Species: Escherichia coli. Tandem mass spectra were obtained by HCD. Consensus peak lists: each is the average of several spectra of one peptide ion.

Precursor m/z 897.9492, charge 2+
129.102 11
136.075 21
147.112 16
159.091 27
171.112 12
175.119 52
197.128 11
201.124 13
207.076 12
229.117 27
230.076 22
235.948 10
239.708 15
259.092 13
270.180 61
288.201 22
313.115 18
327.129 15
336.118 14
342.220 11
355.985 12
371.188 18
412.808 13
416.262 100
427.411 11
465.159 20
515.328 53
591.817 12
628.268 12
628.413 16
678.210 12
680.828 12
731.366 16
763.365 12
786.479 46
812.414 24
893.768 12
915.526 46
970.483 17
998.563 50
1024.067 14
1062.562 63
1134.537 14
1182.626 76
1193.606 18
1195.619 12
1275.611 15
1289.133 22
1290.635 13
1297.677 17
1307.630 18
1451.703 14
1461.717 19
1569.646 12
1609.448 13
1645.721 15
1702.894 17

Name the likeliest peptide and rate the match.
- GLVAM[+15.9949]NMM[+15.9949]EGTLVQIR | firm, 98%

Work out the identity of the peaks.
  175.119 y1
  288.201 y2
  416.262 y3
  515.328 y4
  628.413 y5
  786.479 y7
  915.526 y8
  1062.562 y9
  1193.606 y10
  1307.630 y11
  763.365 y13++
  171.112 b2
  270.180 b3
  998.563 y9-CH4SO
  1290.635 y11-NH3
  1461.717 y13-CH4SO
  731.366 y13-CH4SO++

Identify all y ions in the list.
y1, y2, y3, y4, y5, y7, y8, y9, y10, y11 and y13.

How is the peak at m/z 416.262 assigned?
The peak at m/z 416.262 is y3: the last 3 residues (QIR), charge 1+.

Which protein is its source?
Fumarate reductase flavoprotein subunit (frdA, P00363), residues 170 to 185.

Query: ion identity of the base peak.
The peak at m/z 416.262 belongs to y3, i.e. the last 3 residues (QIR), charge 1+.